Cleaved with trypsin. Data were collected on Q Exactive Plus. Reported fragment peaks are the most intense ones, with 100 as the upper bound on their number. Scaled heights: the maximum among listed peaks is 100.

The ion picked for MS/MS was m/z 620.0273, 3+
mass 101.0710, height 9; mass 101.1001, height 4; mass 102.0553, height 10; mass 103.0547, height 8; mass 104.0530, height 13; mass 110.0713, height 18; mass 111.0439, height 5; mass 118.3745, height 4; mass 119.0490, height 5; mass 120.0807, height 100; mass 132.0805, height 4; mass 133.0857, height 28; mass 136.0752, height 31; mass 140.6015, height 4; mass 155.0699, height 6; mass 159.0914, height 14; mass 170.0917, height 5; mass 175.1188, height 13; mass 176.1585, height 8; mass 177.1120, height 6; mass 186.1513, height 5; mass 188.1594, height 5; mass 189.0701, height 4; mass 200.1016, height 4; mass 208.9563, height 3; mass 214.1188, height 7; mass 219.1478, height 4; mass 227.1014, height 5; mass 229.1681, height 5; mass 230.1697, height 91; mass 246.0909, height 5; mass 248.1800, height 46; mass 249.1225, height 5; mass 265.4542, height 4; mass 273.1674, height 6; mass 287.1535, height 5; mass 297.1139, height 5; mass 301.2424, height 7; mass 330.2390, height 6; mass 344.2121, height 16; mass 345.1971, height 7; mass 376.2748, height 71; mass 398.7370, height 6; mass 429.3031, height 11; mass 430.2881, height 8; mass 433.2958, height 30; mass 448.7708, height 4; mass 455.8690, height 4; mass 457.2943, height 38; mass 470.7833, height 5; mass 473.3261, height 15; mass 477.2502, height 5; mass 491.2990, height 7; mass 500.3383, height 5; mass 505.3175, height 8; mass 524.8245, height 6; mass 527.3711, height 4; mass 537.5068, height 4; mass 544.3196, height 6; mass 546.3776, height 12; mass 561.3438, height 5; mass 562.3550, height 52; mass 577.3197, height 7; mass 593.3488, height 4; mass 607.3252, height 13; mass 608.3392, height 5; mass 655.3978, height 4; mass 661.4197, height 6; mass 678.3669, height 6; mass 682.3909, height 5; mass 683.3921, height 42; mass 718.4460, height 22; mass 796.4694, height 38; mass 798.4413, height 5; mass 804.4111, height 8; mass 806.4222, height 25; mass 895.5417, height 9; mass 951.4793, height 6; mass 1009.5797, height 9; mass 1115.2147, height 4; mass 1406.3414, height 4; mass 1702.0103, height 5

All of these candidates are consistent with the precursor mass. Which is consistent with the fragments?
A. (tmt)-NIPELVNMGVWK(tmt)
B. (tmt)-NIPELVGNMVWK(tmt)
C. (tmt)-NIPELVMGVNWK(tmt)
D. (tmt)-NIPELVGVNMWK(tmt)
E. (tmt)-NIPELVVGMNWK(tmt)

(tmt)-NIPELVNMGVWK(tmt), candidate A.

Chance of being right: 99%
Ions assigned: imm E 102.0553, imm M 104.0530, imm W 159.0914, intact tag 230.1697, y2-NH3 2+ 273.1674, b1 344.2121, y1 376.2748, a2 429.3031, b2 457.2943, y2 562.3550, a4 655.3978, y3 661.4197, b4 683.3921, y4 718.4460, b5 796.4694, b6 895.5417, b7 1009.5797